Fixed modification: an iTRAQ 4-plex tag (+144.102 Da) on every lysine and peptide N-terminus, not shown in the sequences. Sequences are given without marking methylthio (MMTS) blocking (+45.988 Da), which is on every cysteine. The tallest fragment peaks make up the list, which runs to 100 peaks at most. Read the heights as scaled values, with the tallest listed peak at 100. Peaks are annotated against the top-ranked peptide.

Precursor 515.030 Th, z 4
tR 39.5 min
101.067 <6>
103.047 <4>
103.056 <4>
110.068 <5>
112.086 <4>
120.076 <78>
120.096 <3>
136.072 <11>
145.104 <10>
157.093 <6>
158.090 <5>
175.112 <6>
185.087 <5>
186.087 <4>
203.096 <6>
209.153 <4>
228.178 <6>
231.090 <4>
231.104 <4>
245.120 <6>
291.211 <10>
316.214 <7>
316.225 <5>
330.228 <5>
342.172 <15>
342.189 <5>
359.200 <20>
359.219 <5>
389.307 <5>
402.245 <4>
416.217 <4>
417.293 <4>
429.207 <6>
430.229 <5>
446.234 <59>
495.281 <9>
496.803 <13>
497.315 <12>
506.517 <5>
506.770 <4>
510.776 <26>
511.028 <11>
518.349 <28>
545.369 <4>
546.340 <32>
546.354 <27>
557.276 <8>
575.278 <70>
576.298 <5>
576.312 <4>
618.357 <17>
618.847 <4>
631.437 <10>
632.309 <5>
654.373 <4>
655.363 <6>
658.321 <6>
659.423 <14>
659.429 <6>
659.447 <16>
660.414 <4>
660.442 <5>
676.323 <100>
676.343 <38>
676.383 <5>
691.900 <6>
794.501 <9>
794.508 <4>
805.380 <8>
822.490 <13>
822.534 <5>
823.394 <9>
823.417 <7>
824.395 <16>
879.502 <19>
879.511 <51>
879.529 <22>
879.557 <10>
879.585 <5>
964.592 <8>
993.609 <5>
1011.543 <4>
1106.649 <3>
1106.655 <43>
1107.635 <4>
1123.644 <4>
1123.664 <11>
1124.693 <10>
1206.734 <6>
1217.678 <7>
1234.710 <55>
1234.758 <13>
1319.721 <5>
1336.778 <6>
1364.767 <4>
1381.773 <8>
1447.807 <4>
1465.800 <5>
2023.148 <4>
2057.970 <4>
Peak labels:
359.200,y3 +PSR
446.234,y4 +S
575.278,y5 +E
676.323,y6 +T
823.394,y7 +F
209.153,b1(2+) +K
546.354,b2 +E
659.429,b3 +I
822.490,b4 +Y
879.511,b5 +G
496.803,b6(2+) +I
1106.649,b7 +N
1234.710,b8 +Q
1381.773,b9 +F
158.090,y1-17
245.120,y2-17
342.172,y3-17
429.207,y4-17
557.276,y5-18
658.321,y6-18
805.380,y7-18
1217.678,b8-17
1364.767,b9-17
1465.800,b10-17
389.307,a1
518.349,a2
631.437,a3
794.501,a4
510.776,parent-17(4+)
112.086,Imm-R-17
511.028,parent-17(4+)+i
Putative peptide: KEIYGINQFTESPSR (high, 99%)
Formula: C86[13C]6H145N23[15N]2O28 | Monoisotopic mass: 2056.0833 Da | Explained intensity: 49% | Bond coverage: 12 of 14 | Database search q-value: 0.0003 | Taxon: Arabidopsis thaliana | Observed mass: 2056.091 Da | Residues whose order the peaks leave open: P13-R15

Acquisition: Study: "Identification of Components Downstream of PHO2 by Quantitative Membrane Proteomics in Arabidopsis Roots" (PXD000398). This one is from Arabidopsis thaliana. Sample details: material: root; fraction: SCX fraction 48. The protease here was trypsin. Measured on TripleTOF 5600.